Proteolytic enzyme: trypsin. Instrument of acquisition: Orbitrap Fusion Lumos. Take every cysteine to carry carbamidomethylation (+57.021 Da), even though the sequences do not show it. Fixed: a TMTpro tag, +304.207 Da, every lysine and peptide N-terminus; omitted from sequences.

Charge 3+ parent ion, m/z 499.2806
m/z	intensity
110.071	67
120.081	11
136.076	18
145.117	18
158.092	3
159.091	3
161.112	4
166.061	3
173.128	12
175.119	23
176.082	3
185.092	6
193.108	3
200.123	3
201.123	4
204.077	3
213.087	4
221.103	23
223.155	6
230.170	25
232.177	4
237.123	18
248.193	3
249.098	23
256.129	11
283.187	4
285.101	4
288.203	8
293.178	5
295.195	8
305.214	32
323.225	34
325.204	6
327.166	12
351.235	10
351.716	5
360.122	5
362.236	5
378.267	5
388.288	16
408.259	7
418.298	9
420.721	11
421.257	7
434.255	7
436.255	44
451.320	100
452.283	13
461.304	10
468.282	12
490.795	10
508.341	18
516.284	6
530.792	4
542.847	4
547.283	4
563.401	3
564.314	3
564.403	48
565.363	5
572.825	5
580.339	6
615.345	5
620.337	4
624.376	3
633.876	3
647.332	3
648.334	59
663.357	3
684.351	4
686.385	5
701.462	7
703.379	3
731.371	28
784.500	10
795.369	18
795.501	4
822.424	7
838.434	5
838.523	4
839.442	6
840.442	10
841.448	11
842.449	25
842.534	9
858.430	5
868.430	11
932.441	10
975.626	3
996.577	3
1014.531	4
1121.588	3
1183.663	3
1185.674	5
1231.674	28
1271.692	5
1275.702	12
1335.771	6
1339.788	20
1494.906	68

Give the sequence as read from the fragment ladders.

Precursor (3+) at m/z 499.2806: neutral mass 1494.820 Da.

From the C-terminus, the y series, with water plus one proton (19.018) as its origin:
y1 451.320: +432.302 = K(+304.21)
y2 564.403: +113.083 = L/I
y3 701.462: +137.059 = H
Interval from the last y ion to the full peptide (MH+): 794.37 = a gap, not read here

b ladder (N-terminus first), start = proton (1.007):
b1 436.255: +435.248 = M with the terminal +304.21
b3 648.334: +212.079 = a gap that may be D + P (this step gives no order)
b4 795.369: +147.035 = M(+15.99)
Gap from the last b ion to MH+ - H2O: 682.45 = a gap, not read here

Putting the steps together: M{212.079}M[Oxidation]HLK. This is not a full sequence. I and L are not distinguished.

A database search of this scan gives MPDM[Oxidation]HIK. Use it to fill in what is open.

PD weighs 212.080, for the gap of 212.079.
Its calculated mass is 1494.818 Da, and the precursor gives 1494.820.

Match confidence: strong
Annotated peaks: [(110.071, "imm(H)"), (305.214, "whole tag"), (351.235, "y3^2"), (360.122, "PDM[Oxidation] internal"), (408.259, "a1"), (436.255, "b1"), (451.320, "y1"), (530.792, "y6^2"), (564.403, "y2"), (620.337, "a3"), (648.334, "b3"), (701.462, "y3"), (731.371, "b4-CH4SO"), (784.500, "y4-CH4SO"), (795.369, "b4"), (868.430, "b5-CH4SO"), (996.577, "y6-CH4SO")]